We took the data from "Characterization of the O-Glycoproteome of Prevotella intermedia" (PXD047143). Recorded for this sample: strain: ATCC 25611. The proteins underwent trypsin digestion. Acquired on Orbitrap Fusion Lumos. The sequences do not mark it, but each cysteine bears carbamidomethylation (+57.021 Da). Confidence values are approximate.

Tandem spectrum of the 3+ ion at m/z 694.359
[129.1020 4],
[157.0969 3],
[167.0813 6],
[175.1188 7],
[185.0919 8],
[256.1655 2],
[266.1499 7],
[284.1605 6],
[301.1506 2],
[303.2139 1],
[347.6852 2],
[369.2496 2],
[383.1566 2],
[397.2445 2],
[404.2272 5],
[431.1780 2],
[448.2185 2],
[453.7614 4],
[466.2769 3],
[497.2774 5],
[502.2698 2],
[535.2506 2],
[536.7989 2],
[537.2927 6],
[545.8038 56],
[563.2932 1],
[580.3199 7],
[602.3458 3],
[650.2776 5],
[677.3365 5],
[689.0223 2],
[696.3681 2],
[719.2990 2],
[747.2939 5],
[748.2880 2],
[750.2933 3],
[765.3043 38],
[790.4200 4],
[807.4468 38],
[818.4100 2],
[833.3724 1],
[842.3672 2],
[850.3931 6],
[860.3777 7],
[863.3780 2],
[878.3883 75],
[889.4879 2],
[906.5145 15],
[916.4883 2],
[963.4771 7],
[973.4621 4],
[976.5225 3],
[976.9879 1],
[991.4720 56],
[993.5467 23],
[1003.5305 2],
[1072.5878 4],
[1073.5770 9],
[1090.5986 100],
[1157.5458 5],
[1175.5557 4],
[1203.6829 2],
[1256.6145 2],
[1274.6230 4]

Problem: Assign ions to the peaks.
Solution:
175.1188	y1
303.2139	y2
466.2769	y3
580.3199	y4
347.6852	y5²⁺
807.4468	y6
404.2272	y6²⁺
906.5145	y7
453.7614	y7²⁺
993.5467	y8
497.2774	y8²⁺
1090.5986	y9
545.8038	y9²⁺
1203.6829	y10
602.3458	y10²⁺
976.9879	y17²⁺
301.1506	b3
448.2185	b4
535.2506	b5
650.2776	b6
765.3043	b7
383.1566	b7²⁺
878.3883	b8
991.4720	b9
1175.5557	b11
1274.6230	b12
563.2932	y4-NH3
677.3365	y5-NH3
790.4200	y6-NH3
889.4879	y7-NH3
976.5225	y8-NH3
1072.5878	y9-H2O
1073.5770	y9-NH3
536.7989	y9-H2O²⁺
537.2927	y9-NH3²⁺
747.2939	b7-H2O
860.3777	b8-H2O
973.4621	b9-H2O
1157.5458	b11-H2O
1256.6145	b12-H2O
850.3931	a8
963.4771	a9
157.0969	int PS-CO
167.0813	int PS-H2O
185.0919	int PS
266.1499	int PSV-H2O
284.1605	int PSV
397.2445	int LPSV
431.1780	int SDDL

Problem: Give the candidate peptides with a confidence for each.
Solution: KGDFSDDLLPSVINNYKR
How sure: almost certain, 99%

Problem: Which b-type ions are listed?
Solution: b3, b4, b5, b6, b7, b8, b9, b11 and b12.

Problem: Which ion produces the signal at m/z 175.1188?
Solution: It is y1 at m/z 175.1188: the last residue (R), charge 1+.